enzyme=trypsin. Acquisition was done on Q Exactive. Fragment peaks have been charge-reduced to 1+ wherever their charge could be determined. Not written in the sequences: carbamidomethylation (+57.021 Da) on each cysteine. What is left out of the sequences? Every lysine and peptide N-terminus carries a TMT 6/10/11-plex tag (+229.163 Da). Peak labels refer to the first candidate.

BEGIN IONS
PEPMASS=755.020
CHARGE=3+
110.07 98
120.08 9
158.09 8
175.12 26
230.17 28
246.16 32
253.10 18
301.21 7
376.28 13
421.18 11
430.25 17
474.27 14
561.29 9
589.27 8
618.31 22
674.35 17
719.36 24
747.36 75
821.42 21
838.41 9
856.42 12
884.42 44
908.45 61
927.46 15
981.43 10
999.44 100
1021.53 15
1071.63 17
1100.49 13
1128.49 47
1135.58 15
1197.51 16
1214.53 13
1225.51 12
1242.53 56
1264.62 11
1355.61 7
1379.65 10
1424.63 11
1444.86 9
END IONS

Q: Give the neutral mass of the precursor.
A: 2262.038 Da, from (m/z − 1.00728) × 3.

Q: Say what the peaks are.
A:
110.07  H immonium
120.08  F immonium
158.09  y1-NH3
175.12  y1
230.17  whole tag
246.16  y2
253.10  int(HD)
301.21  b1
430.25  b2
474.27  y4
561.29  b3
618.31  b4
674.35  y6
719.36  a5
747.36  b5
821.42  y7
856.42  a6
884.42  b6
908.45  y8
981.43  b7-H2O
999.44  b7
1021.53  y9
1100.49  a8
1128.49  b8
1135.58  y10
1214.53  a9
1225.51  b9-NH3
1242.53  b9
1264.62  y11
1355.61  b10
1379.65  y12
1424.63  b11-H2O

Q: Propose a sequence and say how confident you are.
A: AEMGEHDENISFAEVEAR
Chance of being right: 99%

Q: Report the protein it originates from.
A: Phosphoribosylaminoimidazole-succinocarboxamide synthase (purC, Q0KE53), residues 157 to 174.

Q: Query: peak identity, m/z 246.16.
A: m/z: 246.16 | Ion: y2 | Description: the last 2 residues (AR), charge 1+

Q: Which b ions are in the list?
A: b1, b2, b3, b4, b5, b6, b7, b8, b9 and b10.

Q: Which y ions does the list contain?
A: y1, y2, y4, y6, y7, y8, y9, y10, y11 and y12.